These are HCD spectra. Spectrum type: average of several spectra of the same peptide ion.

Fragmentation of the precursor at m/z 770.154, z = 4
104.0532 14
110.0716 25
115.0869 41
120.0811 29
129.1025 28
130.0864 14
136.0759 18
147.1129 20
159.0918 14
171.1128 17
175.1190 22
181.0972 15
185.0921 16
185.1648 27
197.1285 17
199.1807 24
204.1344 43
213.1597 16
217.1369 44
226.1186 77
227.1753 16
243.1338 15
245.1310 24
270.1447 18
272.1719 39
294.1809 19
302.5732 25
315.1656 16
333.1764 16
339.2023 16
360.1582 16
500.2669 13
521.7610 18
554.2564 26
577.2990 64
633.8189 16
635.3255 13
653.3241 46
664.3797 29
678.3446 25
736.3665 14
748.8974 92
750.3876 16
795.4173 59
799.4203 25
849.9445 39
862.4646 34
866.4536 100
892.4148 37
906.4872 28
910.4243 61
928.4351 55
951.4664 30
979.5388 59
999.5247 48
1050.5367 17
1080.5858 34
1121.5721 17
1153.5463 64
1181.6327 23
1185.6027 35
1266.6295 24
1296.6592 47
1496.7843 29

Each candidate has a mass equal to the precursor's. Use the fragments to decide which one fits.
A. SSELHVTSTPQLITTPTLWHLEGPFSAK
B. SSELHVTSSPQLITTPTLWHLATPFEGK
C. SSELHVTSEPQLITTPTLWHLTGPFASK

B = SSELHVTSSPQLITTPTLWHLATPFEGK. How many b and y ions does each candidate match? 3 for A, 20 for B and 3 for C.

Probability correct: 0.99
Explained peaks: 147.1129 y1; 204.1344 y2; 333.1764 y3; 577.2990 y5; 678.3446 y6; 862.4646 y8; 999.5247 y9; 500.2669 y9^2+; 1185.6027 y10; 1496.7843 y13; 748.8974 y13^2+; 799.4203 y14^2+; 849.9445 y15^2+; 906.4872 y16^2+; 554.2564 b5; 653.3241 b6; 928.4351 b9; 1153.5463 b11; 1266.6295 b12; 633.8189 b12^2+; 129.1025 y1-H2O; 130.0864 y1-NH3; 315.1656 y3-H2O; 736.3665 b7-H2O; 910.4243 b9-H2O; 185.0921 internal-SP; 199.1807 internal-LI-CO; 217.1369 internal-PF-CO; 226.1186 internal-PQ; 227.1753 internal-LI; 243.1338 internal-EL; 245.1310 internal-PF; 270.1447 internal-ATP; 339.2023 internal-PQL; 635.3255 internal-PTLWH; 110.0716 imm. H; 120.0811 imm. F; 159.0918 imm. W